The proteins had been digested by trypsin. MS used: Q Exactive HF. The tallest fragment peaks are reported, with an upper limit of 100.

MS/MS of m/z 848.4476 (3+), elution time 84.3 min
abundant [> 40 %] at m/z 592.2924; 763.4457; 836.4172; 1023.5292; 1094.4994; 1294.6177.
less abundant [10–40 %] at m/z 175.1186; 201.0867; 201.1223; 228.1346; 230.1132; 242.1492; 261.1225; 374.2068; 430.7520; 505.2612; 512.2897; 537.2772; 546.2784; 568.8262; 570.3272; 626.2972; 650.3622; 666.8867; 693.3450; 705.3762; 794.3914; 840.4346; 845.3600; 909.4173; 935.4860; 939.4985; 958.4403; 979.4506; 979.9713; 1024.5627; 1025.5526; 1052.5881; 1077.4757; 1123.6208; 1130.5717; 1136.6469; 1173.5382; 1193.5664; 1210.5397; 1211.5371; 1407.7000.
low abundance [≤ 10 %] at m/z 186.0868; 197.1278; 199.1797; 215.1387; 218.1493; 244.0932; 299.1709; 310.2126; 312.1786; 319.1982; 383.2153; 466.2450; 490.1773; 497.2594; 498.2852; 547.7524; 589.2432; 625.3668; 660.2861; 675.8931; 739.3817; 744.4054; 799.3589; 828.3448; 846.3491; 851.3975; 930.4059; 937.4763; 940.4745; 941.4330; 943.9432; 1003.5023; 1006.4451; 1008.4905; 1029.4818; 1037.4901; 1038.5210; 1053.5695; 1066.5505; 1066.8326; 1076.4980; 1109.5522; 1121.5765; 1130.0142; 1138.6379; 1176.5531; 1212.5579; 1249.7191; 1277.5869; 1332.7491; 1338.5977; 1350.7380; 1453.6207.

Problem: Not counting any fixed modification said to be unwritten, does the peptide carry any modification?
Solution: No modifications to list.

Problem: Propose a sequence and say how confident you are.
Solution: {"TQVHALLPYILTVANDTFYAHR": "90%"}

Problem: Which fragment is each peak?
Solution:
y1: 175.12
internal AN: 186.09
internal LT-H2O: 197.13
internal TV: 201.12
internal LT: 215.14
internal QV: 228.13
b2: 230.11
internal PY: 261.12
y2: 312.18
internal LPY: 374.21
y3: 383.22
b8^2: 430.75
b4: 466.25
b9^2: 512.29
b5: 537.28
y4: 546.28
y9^2: 547.75
b10^2: 568.83
b11^2: 625.37
b6: 650.36
b12-H2O^2: 666.89
b12^2: 675.89
y5: 693.35
b7: 763.45
y6: 794.39
y7: 909.42
y8-NH3: 1006.45
y9-H2O: 1076.50
y9-NH3: 1077.48
y9: 1094.50
b10: 1136.65
y10-NH3: 1176.55
y10: 1193.57
b11: 1249.72
y11-NH3: 1277.59
y11: 1294.62
y12: 1407.70

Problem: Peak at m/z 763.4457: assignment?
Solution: m/z 763.4457 is due to b7, that is, the first 7 residues (TQVHALL), charge 1+.

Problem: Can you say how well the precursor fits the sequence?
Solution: Calculated m/z 848.4517 implies an error of -4.8 ppm.

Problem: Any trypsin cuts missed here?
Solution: No missed cleavages.